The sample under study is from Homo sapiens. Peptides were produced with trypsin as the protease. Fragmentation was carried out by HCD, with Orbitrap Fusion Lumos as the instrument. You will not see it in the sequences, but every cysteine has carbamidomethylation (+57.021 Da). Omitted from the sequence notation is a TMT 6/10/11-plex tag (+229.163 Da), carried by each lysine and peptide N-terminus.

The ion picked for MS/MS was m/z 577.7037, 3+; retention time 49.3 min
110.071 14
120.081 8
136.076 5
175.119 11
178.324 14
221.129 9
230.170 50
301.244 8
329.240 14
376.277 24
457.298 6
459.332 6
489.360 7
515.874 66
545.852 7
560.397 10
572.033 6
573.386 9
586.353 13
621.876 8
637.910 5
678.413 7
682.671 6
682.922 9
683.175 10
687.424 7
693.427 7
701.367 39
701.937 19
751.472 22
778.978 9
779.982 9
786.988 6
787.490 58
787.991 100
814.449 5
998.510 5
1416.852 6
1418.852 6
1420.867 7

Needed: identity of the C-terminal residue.
Lysine, K.

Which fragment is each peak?
376.277 = y1; 489.360 = y2; 560.397 = y3; 459.332 = y4²⁺; 515.874 = y5²⁺; 573.386 = y6²⁺; 637.910 = y7²⁺; 701.937 = y8²⁺; 329.240 = b1; 457.298 = b2; 701.367 = b4; 814.449 = b5; 586.353 = b6²⁺; 621.876 = b7²⁺; 678.413 = b8²⁺; 693.427 = y8-NH3²⁺; 301.244 = a1; 572.033 = precursor-NH3³⁺; 230.170 = whole tag

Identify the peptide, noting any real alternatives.
#1 VQEDIKALK (near certain)

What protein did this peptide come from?
Nucleoporin p58/p45 (NUP58, Q9BVL2), residues 283 to 291.